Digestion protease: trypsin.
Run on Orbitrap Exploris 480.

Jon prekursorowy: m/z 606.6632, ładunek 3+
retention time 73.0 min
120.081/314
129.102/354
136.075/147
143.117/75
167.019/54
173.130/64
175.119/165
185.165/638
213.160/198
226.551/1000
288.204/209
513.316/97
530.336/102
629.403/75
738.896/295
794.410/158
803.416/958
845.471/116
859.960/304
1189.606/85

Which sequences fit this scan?
* VLEAQRFESEVLELR: high, 99%

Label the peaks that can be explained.
120.081 is F immonium, 175.119 is y1, 185.165 is a2, 213.160 is b2, 288.204 is y2, 530.336 is y4, 629.403 is y5, 738.896 is y12^2, 794.410 is y13-H2O^2, 803.416 is y13^2, 845.471 is y7, 859.960 is y14^2

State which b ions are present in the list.
b2.